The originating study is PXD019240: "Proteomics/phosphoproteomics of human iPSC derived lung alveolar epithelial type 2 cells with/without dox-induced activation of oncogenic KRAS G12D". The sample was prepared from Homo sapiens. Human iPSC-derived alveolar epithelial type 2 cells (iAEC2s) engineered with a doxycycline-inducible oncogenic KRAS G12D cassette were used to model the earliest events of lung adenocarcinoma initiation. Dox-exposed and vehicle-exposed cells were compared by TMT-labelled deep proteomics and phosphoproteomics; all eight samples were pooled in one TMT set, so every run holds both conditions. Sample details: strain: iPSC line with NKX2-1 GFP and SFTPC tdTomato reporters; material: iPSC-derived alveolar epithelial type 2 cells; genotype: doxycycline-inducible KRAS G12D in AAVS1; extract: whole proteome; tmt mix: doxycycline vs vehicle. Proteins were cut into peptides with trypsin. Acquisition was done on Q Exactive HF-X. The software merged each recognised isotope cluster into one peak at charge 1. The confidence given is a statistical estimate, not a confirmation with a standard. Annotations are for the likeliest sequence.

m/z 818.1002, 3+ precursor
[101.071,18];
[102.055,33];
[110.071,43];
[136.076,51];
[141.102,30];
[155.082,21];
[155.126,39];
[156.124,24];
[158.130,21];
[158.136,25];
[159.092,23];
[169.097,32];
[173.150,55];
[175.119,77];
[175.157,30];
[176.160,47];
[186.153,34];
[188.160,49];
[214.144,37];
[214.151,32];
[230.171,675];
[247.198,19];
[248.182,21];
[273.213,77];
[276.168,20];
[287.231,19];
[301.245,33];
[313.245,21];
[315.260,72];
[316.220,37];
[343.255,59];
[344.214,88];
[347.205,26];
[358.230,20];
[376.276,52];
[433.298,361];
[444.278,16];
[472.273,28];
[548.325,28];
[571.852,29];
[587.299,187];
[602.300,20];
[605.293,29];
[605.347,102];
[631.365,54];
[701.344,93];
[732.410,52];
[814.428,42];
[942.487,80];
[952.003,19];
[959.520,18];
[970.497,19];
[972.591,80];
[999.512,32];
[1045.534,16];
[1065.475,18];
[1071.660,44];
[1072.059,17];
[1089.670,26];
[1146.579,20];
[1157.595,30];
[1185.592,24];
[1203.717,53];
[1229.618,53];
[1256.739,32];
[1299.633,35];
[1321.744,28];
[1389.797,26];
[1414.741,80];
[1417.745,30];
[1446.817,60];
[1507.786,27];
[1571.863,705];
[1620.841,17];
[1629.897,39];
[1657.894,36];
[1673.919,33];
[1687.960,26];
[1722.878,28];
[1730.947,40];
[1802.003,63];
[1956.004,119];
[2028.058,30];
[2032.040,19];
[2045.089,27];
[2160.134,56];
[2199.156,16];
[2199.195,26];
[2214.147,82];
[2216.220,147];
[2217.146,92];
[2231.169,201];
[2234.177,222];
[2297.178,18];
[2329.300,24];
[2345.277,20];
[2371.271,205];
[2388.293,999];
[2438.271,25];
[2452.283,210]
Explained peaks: 376.28: y1 | 433.30: y2 | 548.33: y3 | 344.21: b1 | 472.27: b2 | 587.30: b3 | 701.34: b4 | 814.43: b5 | 942.49: b6 | 999.51: b7 | 1185.59: b8 | 1299.63: b9 | 631.37: y4-64 | 732.41: y5-64 | 1089.67: y6-64 | 1203.72: y7-64 | 1389.80: y8-64 | 1446.82: y9-64 | 1687.96: y11-64 | 1802.00: y12-64 | 2045.09: y14-64 | 1956.00: b13-64 | 316.22: a1 | 444.28: a2 | 1157.60: a8 | 2452.28: precursor | 101.07: imm. Q | 159.09: imm. W | 230.17: tag ion
ID: (+229.16)-NQDNLQGWNK(+229.16)TM(+15.99)DGK(+229.16) [high, 99%]
Chemical formula: C96[13C]12H173N26[15N]3O33S
Calculated mass: 2451.2785 Da
Matched intensity: 35%
Bond coverage: 12 of 14
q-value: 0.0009
Source protein: UMP-CMP kinase (CMPK1, P30085)
Measured neutral mass: 2451.279 Da
Residues whose order the peaks leave open: K10-M12